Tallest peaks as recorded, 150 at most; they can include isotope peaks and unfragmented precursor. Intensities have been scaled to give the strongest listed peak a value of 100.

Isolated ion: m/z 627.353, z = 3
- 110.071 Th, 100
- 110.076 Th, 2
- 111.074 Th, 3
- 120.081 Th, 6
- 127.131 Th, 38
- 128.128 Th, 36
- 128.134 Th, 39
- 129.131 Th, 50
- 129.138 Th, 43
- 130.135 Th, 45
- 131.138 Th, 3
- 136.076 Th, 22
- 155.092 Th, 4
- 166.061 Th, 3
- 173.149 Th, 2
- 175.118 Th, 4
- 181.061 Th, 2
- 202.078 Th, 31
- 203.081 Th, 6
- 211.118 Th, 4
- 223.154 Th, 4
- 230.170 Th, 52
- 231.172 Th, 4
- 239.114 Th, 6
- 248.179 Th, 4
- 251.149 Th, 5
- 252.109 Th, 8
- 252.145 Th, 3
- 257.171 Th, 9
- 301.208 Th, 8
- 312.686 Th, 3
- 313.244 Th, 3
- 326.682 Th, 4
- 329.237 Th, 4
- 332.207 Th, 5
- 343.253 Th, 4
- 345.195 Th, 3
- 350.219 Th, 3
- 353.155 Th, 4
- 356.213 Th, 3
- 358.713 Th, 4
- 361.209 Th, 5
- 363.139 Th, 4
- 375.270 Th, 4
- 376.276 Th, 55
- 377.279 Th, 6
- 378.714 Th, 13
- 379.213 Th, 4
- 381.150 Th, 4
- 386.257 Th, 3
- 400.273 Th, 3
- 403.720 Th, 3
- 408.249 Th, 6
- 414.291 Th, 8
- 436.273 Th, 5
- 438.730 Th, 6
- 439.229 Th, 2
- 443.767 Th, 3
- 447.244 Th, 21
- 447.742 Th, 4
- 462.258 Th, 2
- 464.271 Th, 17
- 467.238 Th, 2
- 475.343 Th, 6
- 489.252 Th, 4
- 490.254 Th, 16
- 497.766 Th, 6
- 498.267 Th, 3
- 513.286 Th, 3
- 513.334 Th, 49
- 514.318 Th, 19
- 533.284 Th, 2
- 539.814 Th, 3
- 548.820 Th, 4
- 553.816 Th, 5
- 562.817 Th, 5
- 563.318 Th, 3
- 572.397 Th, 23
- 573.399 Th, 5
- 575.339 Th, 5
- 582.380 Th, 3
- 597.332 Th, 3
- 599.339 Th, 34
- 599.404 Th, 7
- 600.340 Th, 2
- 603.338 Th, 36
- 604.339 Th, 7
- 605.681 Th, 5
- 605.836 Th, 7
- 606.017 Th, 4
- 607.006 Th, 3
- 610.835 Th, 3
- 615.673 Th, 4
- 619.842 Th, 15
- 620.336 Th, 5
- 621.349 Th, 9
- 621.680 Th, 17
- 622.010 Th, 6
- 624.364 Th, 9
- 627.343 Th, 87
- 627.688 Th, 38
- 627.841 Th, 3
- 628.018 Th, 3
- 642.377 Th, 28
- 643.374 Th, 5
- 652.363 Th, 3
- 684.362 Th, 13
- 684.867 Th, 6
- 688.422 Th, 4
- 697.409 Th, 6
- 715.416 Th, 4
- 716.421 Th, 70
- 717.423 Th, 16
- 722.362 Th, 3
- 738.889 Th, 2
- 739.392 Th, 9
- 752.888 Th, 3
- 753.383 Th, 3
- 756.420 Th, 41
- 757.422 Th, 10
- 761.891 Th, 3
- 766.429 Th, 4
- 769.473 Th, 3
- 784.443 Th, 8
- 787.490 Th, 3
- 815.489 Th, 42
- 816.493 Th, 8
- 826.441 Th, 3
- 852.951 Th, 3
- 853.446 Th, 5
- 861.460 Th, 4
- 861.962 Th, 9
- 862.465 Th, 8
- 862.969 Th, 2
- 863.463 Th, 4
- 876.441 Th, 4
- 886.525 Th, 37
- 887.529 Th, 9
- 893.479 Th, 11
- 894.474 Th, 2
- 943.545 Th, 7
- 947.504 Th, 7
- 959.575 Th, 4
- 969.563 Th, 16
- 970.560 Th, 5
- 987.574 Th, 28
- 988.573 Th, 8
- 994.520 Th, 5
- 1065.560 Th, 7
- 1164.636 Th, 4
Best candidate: (+229.16)-MELLVATHNEHK(+229.16)
Estimated confidence: near certain
Mods: a TMT 6/10/11-plex tag on the N-terminus and a TMT 6/10/11-plex tag on K12
Chemical formula: C77[13C]8H140N20[15N]2O23S
Calculated mass: 1879.0391 Da
Explained intensity: 69%
Observed mass: 1879.037 Da
Order not fixed by the main ion series: none
Fragment ions: imm(H) at 110.071, imm(H) isotope at 111.074, tag reporter at 127.131, tag reporter at 128.128, tag reporter at 128.134, tag reporter at 129.131, tag reporter at 129.138, tag reporter at 130.135, tag reporter at 131.138, internal-TH-CO at 211.118, whole tag at 230.170, whole tag isotope at 231.172, internal-TH at 239.114, internal-HN at 252.109, y2++ at 257.171, y3-H2O++ at 312.686, internal-THN at 353.155, b1 at 361.209, internal-HNE-H2O at 363.139, y1 at 376.276, y1 isotope at 377.279, y4++ at 378.714, y4++ isotope at 379.213, internal-HNE at 381.150, y5-NH3++ at 438.730, y5-NH3++ isotope at 439.229, y5++ at 447.244, y5++ isotope at 447.742, a2 at 462.258, y10+++ at 464.271, y6-NH3++ at 489.252, b2 at 490.254, y6++ at 497.766, y6++ isotope at 498.267, y2 at 513.334, y7++ at 533.284, b8-H2O++ at 553.816, b8++ at 562.817, b8++ isotope at 563.318, a3 at 575.339, b3 at 603.338, b3 isotope at 604.339, b9-H2O++ at 610.835, b9++ at 619.842, p-H2O+++ at 621.349, p-NH3+++ at 621.680, p-NH3+++ isotope at 622.010, y3-H2O at 624.364, y3 at 642.377, y3 isotope at 643.374, b10++ at 684.362, b10++ isotope at 684.867, a4 at 688.422, b4 at 716.421, b4 isotope at 717.423, y4-NH3 at 739.392, b11++ at 752.888, y4 at 756.420, y4 isotope at 757.422, a5 at 787.490, b5 at 815.489, b5 isotope at 816.493, b6 at 886.525, b6 isotope at 887.529, y5 at 893.479, a7 at 959.575, b7-H2O at 969.563, b7-H2O isotope at 970.560, b7 at 987.574, b7 isotope at 988.573, y6 at 994.520, y7 at 1065.560, y8 at 1164.636

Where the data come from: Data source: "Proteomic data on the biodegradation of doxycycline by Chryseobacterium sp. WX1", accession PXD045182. The sample analysed here came from Chryseobacterium sp. P567. Sample details: strain: WX1; material: cells; time: 24 h; medium: doxycycline degradation medium. Protein digestion was performed with trypsin. Data were collected with HCD fragmentation on Orbitrap Exploris 480.